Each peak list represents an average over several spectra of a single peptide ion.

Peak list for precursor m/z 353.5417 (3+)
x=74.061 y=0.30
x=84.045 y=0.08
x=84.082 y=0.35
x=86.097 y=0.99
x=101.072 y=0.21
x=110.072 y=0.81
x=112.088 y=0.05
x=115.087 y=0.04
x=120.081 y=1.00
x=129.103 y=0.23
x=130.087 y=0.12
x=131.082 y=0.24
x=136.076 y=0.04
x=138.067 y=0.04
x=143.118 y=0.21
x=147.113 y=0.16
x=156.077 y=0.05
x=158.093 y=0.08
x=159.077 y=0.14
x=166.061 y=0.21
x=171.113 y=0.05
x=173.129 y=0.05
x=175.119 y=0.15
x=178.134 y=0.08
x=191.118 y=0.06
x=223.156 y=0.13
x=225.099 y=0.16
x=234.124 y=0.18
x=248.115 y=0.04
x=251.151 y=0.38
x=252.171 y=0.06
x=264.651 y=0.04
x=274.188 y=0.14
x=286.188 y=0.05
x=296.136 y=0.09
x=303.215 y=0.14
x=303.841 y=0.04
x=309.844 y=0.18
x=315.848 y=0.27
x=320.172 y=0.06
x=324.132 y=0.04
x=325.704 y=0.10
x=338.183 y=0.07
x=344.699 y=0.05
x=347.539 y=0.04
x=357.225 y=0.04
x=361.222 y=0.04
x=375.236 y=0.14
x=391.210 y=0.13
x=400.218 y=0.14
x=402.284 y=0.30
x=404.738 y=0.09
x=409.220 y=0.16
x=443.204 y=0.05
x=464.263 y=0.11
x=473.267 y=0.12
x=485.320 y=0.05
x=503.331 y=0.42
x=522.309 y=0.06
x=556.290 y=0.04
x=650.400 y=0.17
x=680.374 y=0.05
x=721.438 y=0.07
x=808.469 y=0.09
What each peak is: imm. F (120.081); imm. L/I (86.097); imm. H (110.072); y4 (503.331); b2 (251.151); imm. K-NH3 (84.082); y3 (402.284); y1²⁺ (74.061); y8³⁺ (315.848); internal SA-CO (131.082); y1-H2O (129.103); y5 (650.400); b4 (409.220); y1 (147.113); internal HS (225.099); internal SA (159.077); y2 (303.215); b4-H2O (391.210); a2 (223.156); y1-NH3 (130.087); y8²⁺ (473.267); y8-H2O²⁺ (464.263); y5²⁺ (325.704); y7²⁺ (404.738); internal HSA (296.136); y7 (808.469); b3 (338.183); y6 (721.438); y4²⁺ (252.171); b3-H2O (320.172); internal HSAF (443.204); imm. R-NH3 (112.088); y2-NH3 (286.188); y4-H2O (485.320); b5 (556.290); y6²⁺ (361.222); internal TVR (357.225); p-H2O³⁺ (347.539)
Best match: LHSAFTVRK
Match confidence: almost certain
Modified residues: none; Explained intensity: 76%; Organism: Escherichia coli; Order taken from the database: none

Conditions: Derived from Escherichia coli. Fragmentation type: HCD.